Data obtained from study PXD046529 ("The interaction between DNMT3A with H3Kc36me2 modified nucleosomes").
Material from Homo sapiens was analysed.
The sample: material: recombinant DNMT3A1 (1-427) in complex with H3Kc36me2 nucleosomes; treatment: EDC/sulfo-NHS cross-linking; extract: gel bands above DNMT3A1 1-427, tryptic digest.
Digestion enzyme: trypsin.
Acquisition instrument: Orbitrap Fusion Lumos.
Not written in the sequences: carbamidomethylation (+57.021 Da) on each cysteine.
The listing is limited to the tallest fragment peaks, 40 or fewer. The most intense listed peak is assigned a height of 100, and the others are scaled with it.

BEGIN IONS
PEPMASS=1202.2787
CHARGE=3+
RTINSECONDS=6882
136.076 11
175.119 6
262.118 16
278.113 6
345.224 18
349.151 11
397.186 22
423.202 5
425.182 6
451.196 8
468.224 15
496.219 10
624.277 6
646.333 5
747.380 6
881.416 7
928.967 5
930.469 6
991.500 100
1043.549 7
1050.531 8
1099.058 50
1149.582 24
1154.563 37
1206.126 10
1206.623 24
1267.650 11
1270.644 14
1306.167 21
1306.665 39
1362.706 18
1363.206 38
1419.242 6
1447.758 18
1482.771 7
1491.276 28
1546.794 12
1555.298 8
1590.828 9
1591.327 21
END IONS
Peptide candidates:
1) FGGYAQSGLLAEITPDKAFQDKLYPFTWDAVR, 99%
Mods: none | Elemental formula: C169H246N40O48 | Calculated monoisotopic mass: 3603.8038 Da | Mass error: +2.9 ppm | Matched intensity: 96% | Cleavages seen: 21 of 31 | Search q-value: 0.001 | Protein match: Maltose/maltodextrin-binding periplasmic protein (malE, P0AEX9) | Species: Escherichia coli | Residues the ladder does not order: F1-G3, D16-K17, A18-K22, P25-F26, W28-D29, A30-V31
Identified fragments: {"991.500": "y8", "1099.058": "y18(2+)", "1306.665": "y22(2+)+i", "1363.206": "y23(2+)+i", "1154.563": "y9", "1491.276": "y26(2+)", "1149.582": "y19(2+)", "1206.623": "y20(2+)+i", "397.186": "a4", "1591.327": "y28(2+)+i", "1306.167": "y22(2+)", "1362.706": "y23(2+)", "1447.758": "y25(2+)", "345.224": "y3", "262.118": "b3", "468.224": "a5", "1270.644": "y21(2+)", "1546.794": "y27-17(2+)", "349.151": "internal GGYA", "1267.650": "y10", "136.076": "immonium Y", "1206.126": "y20(2+)", "496.219": "b5", "1590.828": "y28(2+)", "1555.298": "y27(2+)", "1050.531": "y17(2+)", "881.416": "b9", "1482.771": "y26-17(2+)", "624.277": "b6", "425.182": "b4", "747.380": "y6", "175.119": "y1", "278.113": "internal GGY", "1419.242": "y24(2+)", "646.333": "y5", "928.967": "y15(2+)"}